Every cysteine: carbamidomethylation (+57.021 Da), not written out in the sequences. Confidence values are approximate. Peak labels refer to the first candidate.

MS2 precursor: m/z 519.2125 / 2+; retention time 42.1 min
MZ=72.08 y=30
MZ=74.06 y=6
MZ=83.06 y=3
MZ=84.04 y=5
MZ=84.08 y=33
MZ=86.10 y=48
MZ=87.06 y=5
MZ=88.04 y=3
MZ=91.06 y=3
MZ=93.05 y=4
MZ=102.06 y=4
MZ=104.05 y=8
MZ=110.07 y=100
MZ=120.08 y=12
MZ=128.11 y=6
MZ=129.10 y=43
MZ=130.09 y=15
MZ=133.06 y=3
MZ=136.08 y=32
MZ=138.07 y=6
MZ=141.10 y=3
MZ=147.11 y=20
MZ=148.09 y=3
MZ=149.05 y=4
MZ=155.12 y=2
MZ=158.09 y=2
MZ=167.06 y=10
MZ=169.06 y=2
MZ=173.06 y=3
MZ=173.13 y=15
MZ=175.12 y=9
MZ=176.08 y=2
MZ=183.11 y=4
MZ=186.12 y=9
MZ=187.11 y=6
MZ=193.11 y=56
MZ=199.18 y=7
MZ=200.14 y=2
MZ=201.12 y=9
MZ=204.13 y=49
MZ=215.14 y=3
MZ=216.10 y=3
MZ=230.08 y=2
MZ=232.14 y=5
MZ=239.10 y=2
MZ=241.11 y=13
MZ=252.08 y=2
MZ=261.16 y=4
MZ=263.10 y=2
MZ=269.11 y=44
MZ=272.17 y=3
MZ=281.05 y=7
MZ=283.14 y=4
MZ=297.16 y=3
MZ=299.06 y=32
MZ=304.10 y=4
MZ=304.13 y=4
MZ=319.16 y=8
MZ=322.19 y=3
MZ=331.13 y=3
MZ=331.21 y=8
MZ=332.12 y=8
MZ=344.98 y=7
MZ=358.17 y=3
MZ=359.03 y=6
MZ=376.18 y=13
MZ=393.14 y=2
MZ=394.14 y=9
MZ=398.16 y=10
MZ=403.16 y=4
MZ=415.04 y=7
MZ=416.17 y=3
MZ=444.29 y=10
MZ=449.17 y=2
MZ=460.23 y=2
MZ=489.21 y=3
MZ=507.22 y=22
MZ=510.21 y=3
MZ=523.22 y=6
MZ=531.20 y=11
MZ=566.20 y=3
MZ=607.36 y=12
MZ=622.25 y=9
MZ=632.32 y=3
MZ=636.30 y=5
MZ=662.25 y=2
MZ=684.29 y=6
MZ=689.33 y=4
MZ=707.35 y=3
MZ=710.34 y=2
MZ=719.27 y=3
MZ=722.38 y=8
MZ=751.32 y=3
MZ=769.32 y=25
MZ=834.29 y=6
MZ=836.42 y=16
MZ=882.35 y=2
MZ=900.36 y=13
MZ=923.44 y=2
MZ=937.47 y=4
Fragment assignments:
147.11 → y1+ +K
204.13 → y2+ +G
319.16 → y3+ +D
376.18 → y4+ +G
507.22 → y5+ +M
622.25 → y6+ +D
769.32 → y7+ +F
900.36 → y8+ +M
269.11 → b2+ +HM
416.17 → b3+ +F
531.20 → b4+ +D
662.25 → b5+ +M
719.27 → b6+ +G
834.29 → b7+ +D
129.10 → y1-H2O+
130.09 → y1-NH3+
186.12 → y2-H2O+
187.11 → y2-NH3+
358.17 → y4-H2O+
489.21 → y5-H2O+
751.32 → y7-H2O+
882.35 → y8-H2O+
398.16 → b3-H2O+
241.11 → a2+
510.21 → precursor-H2O++
173.06 → int(GD)
230.08 → int(GDG)
263.10 → int(FD)
304.10 → int(DMG)
394.14 → int(MFD)
84.08 → imm K-NH3
88.04 → imm D
104.05 → imm M
110.07 → imm H
120.08 → imm F
Leading candidate: HMFDMGDGK - 99%
Molecular formula: C43H64N12O14S2; Calculated monoisotopic mass: 1036.4106 Da; Precursor error: -0.2 ppm; Explained intensity: 51%; Species: Segatella baroniae; Neutral mass: 1036.410 Da; Order not fixed by the main ion series: none

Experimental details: Sampled organism(s): Segatella baroniae B14. Recorded for this sample: strain: B14; material: cells; medium: M2-B. Peptides were produced with trypsin as the protease. Fragment spectra were generated by HCD and measured on Q Exactive HF.